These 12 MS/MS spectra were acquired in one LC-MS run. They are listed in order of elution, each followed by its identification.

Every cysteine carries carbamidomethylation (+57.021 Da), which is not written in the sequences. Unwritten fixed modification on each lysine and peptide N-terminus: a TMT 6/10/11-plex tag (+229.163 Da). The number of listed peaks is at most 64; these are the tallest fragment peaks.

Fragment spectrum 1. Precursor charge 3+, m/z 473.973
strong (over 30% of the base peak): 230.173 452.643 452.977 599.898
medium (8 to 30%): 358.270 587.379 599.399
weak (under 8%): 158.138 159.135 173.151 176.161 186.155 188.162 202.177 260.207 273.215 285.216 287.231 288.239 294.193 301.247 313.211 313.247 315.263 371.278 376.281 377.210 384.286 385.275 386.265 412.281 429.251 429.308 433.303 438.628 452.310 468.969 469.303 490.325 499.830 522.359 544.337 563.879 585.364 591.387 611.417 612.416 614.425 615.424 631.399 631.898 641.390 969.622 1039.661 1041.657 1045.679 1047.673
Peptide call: M[+15.9949]VKPGGK
Confidence: probable, 90%
Also possible: none
PTMs: oxidation on M1
Cleavages seen: 5 of 6
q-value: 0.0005
Fragment matches: 376.281 y1, 433.303 y2, 490.325 y3, 587.379 y4, 294.193 y4(2+), 522.359 y6(2+), 377.210 b1, 358.270 y1-H2O, 412.281 b2-CH4SO, 452.643 prec-CH4SO(3+), 230.173 whole tag, 452.977 prec-CH4SO(3+) M+1

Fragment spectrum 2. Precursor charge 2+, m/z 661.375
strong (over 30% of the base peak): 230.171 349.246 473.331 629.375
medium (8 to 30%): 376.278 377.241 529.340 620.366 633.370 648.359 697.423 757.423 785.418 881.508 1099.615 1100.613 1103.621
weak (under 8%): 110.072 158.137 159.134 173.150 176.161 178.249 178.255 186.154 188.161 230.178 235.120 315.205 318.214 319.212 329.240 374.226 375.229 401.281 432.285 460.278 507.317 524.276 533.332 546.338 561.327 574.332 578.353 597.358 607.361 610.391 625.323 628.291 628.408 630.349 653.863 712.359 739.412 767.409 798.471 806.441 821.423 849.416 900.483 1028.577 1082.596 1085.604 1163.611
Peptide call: FM[+15.9949]TSHPK
Confidence: secure, 99%
Also possible: none
PTMs: oxidation on M2
Cleavages seen: 6 of 6
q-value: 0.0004
Fragment matches: 376.278 y1, 473.331 y2, 610.391 y3, 697.423 y4, 798.471 y5, 377.241 b1, 524.276 b2, 625.323 b3, 712.359 b4, 849.416 b5, 881.508 y6-CH4SO, 460.278 b2-CH4SO, 561.327 b3-CH4SO, 648.359 b4-CH4SO, 785.418 b5-CH4SO, 349.246 a1, 821.423 a5, 629.375 prec-CH4SO(2+), 110.072 Imm-H, 230.171 whole tag

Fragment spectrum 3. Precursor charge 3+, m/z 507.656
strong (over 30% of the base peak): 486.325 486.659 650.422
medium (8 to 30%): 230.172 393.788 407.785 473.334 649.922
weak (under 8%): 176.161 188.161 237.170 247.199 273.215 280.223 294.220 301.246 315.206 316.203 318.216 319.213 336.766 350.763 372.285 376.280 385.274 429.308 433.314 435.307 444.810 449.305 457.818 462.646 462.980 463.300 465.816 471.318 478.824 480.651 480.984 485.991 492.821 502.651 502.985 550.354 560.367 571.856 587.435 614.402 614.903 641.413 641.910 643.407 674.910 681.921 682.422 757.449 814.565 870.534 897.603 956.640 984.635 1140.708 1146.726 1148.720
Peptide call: KLNM[+15.9949]SPK
Confidence: probable, 90%
Also possible: none
PTMs: oxidation on M4
Cleavages seen: 6 of 6
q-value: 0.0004
Fragment matches: 376.280 y1, 473.334 y2, 237.170 y2(2+), 560.367 y3, 587.435 b1, 294.220 b1(2+), 350.763 b2(2+), 814.565 b3, 407.785 b3(2+), 643.407 y4-CH4SO, 757.449 y5-CH4SO, 870.534 y6-CH4SO, 897.603 b4-CH4SO, 984.635 b5-CH4SO, 486.325 prec-CH4SO(3+), 230.172 whole tag

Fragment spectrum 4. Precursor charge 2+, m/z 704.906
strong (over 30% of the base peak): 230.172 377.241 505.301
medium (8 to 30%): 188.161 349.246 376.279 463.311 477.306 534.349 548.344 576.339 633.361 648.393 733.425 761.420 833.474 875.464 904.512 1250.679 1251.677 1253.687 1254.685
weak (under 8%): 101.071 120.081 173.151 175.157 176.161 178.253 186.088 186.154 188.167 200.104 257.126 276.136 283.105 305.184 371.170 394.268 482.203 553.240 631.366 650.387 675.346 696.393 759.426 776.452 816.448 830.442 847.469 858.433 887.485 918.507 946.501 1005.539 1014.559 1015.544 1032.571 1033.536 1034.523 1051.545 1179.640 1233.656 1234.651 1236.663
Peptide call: FQAGQNASK
Confidence: secure, 99%
Also possible: none
PTMs: only the fixed ones
Cleavages seen: 8 of 8
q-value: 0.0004
Fragment matches: 376.279 y1, 463.311 y2, 534.349 y3, 648.393 y4, 776.452 y5, 833.474 y6, 904.512 y7, 1032.571 y8, 377.241 b1, 505.301 b2, 576.339 b3, 633.361 b4, 761.420 b5, 875.464 b6, 946.501 b7, 1033.536 b8, 631.366 y4-NH3, 759.426 y5-NH3, 816.448 y6-NH3, 887.485 y7-NH3, 1014.559 y8-H2O, 1015.544 y8-NH3, 858.433 b6-NH3, 349.246 a1, 477.306 a2, 548.344 a3, 733.425 a5, 847.469 a6, 918.507 a7, 1005.539 a8, 696.393 prec-NH3(2+), 186.088 internal GQ, 200.104 internal QA, 257.126 internal QAG, 371.170 internal AGQN, 101.071 Imm-Q, 120.081 Imm-F, 230.172 whole tag

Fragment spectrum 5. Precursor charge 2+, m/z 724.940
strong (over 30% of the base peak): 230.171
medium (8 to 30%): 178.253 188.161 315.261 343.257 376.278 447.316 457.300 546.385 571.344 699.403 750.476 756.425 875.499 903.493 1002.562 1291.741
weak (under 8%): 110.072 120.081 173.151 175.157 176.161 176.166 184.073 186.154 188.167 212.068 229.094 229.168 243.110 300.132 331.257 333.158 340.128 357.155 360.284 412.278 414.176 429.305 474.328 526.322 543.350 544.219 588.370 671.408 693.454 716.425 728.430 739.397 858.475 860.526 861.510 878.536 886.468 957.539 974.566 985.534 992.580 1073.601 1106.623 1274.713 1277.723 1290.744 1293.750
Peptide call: LNNQGFVAK
Confidence: secure, 99%
Also possible: none
PTMs: only the fixed ones
Cleavages seen: 8 of 8
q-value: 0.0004
Fragment matches: 376.278 y1, 447.316 y2, 546.385 y3, 693.454 y4, 750.476 y5, 878.536 y6, 992.580 y7, 1106.623 y8, 343.257 b1, 457.300 b2, 571.344 b3, 699.403 b4, 756.425 b5, 903.493 b6, 1002.562 b7, 1073.601 b8, 861.510 y6-NH3, 739.397 b5-NH3, 886.468 b6-NH3, 985.534 b7-NH3, 315.261 a1, 429.305 a2, 543.350 a3, 671.408 a4, 728.430 a5, 875.499 a6, 974.566 a7, 716.425 prec-NH3(2+), 229.094 internal NN, 243.110 internal NQ, 300.132 internal NQG, 333.158 internal QGF, 357.155 internal NNQ, 414.176 internal NNQG, 120.081 Imm-F, 230.171 whole tag

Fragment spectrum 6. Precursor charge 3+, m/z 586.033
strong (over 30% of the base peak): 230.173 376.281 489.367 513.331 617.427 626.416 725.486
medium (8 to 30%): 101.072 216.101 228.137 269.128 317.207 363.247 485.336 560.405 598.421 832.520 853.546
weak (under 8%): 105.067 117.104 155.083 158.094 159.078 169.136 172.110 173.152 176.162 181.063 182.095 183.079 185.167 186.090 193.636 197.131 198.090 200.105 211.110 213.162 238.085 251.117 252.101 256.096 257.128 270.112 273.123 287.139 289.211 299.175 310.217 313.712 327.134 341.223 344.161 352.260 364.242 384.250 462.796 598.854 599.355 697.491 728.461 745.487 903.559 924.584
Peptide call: SPVIVQASQGAIK
Confidence: secure, 99%
Also possible: none
PTMs: only the fixed ones
Cleavages seen: 11 of 12
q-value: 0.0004
Fragment matches: 376.281 y1, 489.367 y2, 560.405 y3, 617.427 y4, 745.487 y5, 832.520 y6, 903.559 y7, 317.207 b1, 513.331 b3, 626.416 b4, 725.486 b5, 853.546 b6, 924.584 b7, 728.461 y5-NH3, 289.211 a1, 485.336 a3, 598.421 a4, 697.491 a5, 158.094 internal QG-CO, 159.078 internal AS, 169.136 internal PV-CO, 172.110 internal QA-CO, 185.167 internal VI-CO, 186.090 internal QG, 197.131 internal PV, 198.090 internal SQ-H2O, 200.105 internal QA, 213.162 internal VI, 216.101 internal SQ, 228.137 internal VQ, 257.128 internal QGA, 269.128 internal QAS-H2O, 273.123 internal SQG, 287.139 internal QAS, 299.175 internal VQA, 310.217 internal PVI, 341.223 internal IVQ, 344.161 internal ASQG, 101.072 Imm-Q, 230.173 whole tag

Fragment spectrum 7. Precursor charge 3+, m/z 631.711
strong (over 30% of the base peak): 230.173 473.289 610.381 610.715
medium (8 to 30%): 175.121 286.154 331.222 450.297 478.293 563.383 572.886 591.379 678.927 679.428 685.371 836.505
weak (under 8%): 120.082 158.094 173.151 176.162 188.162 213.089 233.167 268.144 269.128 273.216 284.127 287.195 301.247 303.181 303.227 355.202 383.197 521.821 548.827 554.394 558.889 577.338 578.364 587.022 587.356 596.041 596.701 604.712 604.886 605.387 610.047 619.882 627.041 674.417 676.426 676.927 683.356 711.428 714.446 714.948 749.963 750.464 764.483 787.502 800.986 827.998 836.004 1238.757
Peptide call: TFIM[+15.9949]LKPDAVQR
Confidence: secure, 99%
Also possible: none
PTMs: oxidation on M4
Cleavages seen: 9 of 11
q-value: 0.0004
Fragment matches: 175.121 y1, 303.181 y2, 473.289 y4, 685.371 y6, 521.821 y7(2+), 578.364 y8(2+), 331.222 b1, 478.293 b2, 591.379 b3, 604.886 b6(2+), 158.094 y1-NH3, 286.154 y2-NH3, 1238.757 y9-CH4SO, 674.417 b4-CH4SO, 787.502 b5-CH4SO, 303.227 a1, 450.297 a2, 563.383 a3, 610.381 prec-CH4SO(3+), 284.127 internal PDA, 383.197 internal PDAV, 120.082 Imm-F, 230.173 whole tag, 605.387 b6(2+) M+1

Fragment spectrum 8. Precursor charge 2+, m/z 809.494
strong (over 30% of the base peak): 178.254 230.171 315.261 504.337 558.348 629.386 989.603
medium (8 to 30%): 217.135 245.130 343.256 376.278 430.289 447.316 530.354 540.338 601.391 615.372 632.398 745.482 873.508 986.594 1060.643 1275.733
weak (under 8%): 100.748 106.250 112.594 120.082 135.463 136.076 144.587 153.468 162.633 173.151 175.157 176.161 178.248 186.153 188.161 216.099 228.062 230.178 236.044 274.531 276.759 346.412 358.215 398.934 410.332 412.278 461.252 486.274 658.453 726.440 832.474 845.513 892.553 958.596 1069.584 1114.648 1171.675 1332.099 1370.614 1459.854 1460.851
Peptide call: ISQAPFLQGAK
Confidence: secure, 99%
Also possible: none
PTMs: only the fixed ones
Cleavages seen: 10 of 10
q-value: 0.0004
Fragment matches: 376.278 y1, 447.316 y2, 504.337 y3, 632.398 y4, 745.482 y5, 892.553 y6, 989.603 y7, 1060.643 y8, 1275.733 y10, 343.256 b1, 430.289 b2, 558.348 b3, 629.386 b4, 726.440 b5, 873.508 b6, 986.594 b7, 1114.648 b8, 1171.675 b9, 615.372 y4-NH3, 412.278 b2-H2O, 540.338 b3-H2O, 315.261 a1, 530.354 a3, 601.391 a4, 845.513 a6, 958.596 a7, 216.099 internal SQ, 217.135 internal PF-CO, 245.130 internal PF, 358.215 internal PFL, 486.274 internal PFLQ, 120.082 Imm-F, 230.171 whole tag

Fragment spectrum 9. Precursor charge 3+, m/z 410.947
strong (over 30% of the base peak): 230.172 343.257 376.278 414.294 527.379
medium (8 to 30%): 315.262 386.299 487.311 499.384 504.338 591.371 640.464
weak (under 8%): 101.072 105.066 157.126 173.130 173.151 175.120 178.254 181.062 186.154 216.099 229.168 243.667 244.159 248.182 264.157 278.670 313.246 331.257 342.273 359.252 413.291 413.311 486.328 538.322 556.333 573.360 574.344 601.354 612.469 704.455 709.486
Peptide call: LALLSQK
Confidence: secure, 99%
Also possible: none
PTMs: only the fixed ones
Cleavages seen: 6 of 6
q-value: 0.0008
Fragment matches: 376.278 y1, 504.338 y2, 591.371 y3, 704.455 y4, 343.257 b1, 414.294 b2, 527.379 b3, 640.464 b4, 359.252 y1-NH3, 486.328 y2-H2O, 487.311 y2-NH3, 244.159 y2-NH3(2+), 573.360 y3-H2O, 574.344 y3-NH3, 709.486 b5-H2O, 315.262 a1, 386.299 a2, 499.384 a3, 612.469 a4, 216.099 internal SQ, 101.072 Imm-Q, 230.172 whole tag

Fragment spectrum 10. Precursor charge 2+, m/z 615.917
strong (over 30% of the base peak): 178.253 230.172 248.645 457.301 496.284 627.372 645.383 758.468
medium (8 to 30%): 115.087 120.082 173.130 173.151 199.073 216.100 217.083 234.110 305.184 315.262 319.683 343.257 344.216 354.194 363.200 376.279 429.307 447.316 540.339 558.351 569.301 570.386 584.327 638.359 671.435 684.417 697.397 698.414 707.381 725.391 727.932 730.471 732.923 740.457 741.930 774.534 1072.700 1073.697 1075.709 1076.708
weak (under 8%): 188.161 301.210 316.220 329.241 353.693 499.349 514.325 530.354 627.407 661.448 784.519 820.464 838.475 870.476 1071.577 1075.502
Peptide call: NLLTLAK
Confidence: probable, 90%
Also possible: none
PTMs: only the fixed ones
Cleavages seen: 6 of 6
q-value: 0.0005
Fragment matches: 376.279 y1, 447.316 y2, 661.448 y4, 774.534 y5, 344.216 b1, 457.301 b2, 570.386 b3, 671.435 b4, 784.519 b5, 316.220 a1, 429.307 a2, 230.172 whole tag

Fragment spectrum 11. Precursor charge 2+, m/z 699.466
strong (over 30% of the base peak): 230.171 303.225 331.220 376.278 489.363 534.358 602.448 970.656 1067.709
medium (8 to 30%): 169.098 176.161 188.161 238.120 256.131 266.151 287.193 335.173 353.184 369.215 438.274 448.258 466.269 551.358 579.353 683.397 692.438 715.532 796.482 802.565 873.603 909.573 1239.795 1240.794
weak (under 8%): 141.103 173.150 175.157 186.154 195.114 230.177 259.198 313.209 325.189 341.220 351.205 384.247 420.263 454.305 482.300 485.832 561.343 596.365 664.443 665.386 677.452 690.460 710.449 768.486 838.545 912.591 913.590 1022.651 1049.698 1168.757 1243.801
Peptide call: TPPASILLK
Confidence: secure, 99%
Also possible: none
PTMs: only the fixed ones
Cleavages seen: 8 of 8
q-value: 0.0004
Fragment matches: 376.278 y1, 489.363 y2, 602.448 y3, 715.532 y4, 802.565 y5, 873.603 y6, 970.656 y7, 485.832 y7(2+), 1067.709 y8, 534.358 y8(2+), 331.220 b1, 596.365 b4, 683.397 b5, 796.482 b6, 909.573 b7, 1022.651 b8, 1049.698 y8-H2O, 665.386 b5-H2O, 303.225 a1, 768.486 a6, 690.460 prec-H2O(2+), 141.103 internal PA-CO, 169.098 internal PA, 195.114 internal PP, 238.120 internal PAS-H2O, 256.131 internal PAS, 266.151 internal PPA, 353.184 internal PPAS, 369.215 internal PASI, 466.269 internal PPASI, 482.300 internal PASIL, 579.353 internal PPASIL, 230.171 whole tag

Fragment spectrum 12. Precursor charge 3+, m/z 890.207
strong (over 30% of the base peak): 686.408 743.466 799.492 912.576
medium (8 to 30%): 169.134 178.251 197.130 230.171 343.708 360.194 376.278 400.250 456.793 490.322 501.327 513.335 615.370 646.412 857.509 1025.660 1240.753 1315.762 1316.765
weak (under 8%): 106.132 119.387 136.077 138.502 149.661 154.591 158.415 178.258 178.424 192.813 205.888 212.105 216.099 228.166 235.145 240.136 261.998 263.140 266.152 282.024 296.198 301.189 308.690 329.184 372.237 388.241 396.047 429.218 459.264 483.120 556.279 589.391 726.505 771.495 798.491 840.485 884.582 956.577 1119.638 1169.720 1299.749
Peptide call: SAINALIISGAIPVYVNPGVNK
Confidence: secure, 99%
Also possible: none
PTMs: only the fixed ones
Cleavages seen: 18 of 21
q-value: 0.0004
Fragment matches: 376.278 y1, 490.322 y2, 589.391 y3, 646.412 y4, 743.466 y5, 372.237 y5(2+), 857.509 y6, 956.577 y7, 1119.638 y8, 1315.762 y10, 388.241 b2, 501.327 b3, 615.370 b4, 686.408 b5, 799.492 b6, 912.576 b7, 1025.660 b8, 1169.720 b10, 1240.753 b11, 840.485 y6-NH3, 771.495 a6, 884.582 a7, 169.134 internal PV-CO, 197.130 internal PV, 212.105 internal NP, 216.099 internal SGA, 235.145 internal VY-CO, 263.140 internal VY, 329.184 internal ISGA, 360.194 internal PVY, 459.264 internal PVYV, 136.077 Imm-Y, 230.171 whole tag, 1316.765 y10 M+1

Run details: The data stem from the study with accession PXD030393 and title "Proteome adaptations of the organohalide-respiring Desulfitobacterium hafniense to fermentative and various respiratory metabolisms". Organism: Desulfitobacterium hafniense DCB-2. The sample: strain: DCB-2; material: cells; extract: OFF-Gel peptide fraction; fraction: 12. Cleavage enzyme: trypsin. Acquisition details: instrument Orbitrap Fusion Lumos, fragmentation HCD.